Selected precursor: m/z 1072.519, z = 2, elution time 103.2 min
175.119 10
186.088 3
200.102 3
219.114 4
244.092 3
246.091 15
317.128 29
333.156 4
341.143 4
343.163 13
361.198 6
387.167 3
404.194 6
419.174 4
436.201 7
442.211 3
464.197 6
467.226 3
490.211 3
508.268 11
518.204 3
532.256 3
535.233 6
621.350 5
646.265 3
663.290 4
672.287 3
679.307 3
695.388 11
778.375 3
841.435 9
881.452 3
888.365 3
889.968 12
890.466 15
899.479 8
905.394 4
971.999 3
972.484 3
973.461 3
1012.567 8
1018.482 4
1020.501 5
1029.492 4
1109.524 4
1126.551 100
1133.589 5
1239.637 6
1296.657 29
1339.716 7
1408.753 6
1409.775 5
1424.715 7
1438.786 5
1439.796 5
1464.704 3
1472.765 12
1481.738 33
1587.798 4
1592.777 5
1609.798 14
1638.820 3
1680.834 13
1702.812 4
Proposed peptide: MNAFAQGQGLPGMGYIFWR
Confidence: probable, 90%
Also possible: n/a
PTMs: none; Molecular formula: C99H142N26O24S2; Share of listed intensity explained: 68%; Bond coverage: 16 of 18; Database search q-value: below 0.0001; Protein match: Aspartate--tRNA(Asp/Asn) ligase (aspS, A1B431); Order not fixed by the main ion series: M1-N2, G14-Y15
Fragment ions:
y1	175.12
int(NA)	186.09
int(AQ)	200.10
int(AF)	219.11
b2	246.09
b3	317.13
int(NAF)	333.16
y2	361.20
int(NAFA)	404.19
a4	436.20
b4	464.20
y3	508.27
b5-NH3	518.20
b5	535.23
y4	621.35
b6-NH3	646.27
b6	663.29
y6	841.44
b9-NH3	888.37
b9	905.39
y7	972.48
b10	1018.48
y8	1029.49
y9-NH3	1109.52
y9	1126.55
y10	1239.64
y11	1296.66
y12	1424.72
y13-NH3	1464.70
y13	1481.74
y14-NH3	1592.78
y14	1609.80
y15	1680.83
Likely co-fragmented peptide: VDQVDDPELLELVEM[Oxidation]EVR, 2+, precursor 1072.53. Ions: b3 343.16, b6 672.29, y5 679.31, y6 778.38, y8 1020.50, y9 1133.59, y12 1472.77, y13 1587.80, y14 1702.81

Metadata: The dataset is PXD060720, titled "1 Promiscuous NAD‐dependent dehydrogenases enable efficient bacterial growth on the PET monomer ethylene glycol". The origin of the sample is Paracoccus denitrificans SD1. Sample details: material: cells. The protease here was trypsin. MS instrument: Orbitrap Exploris 480 | fragmentation: HCD.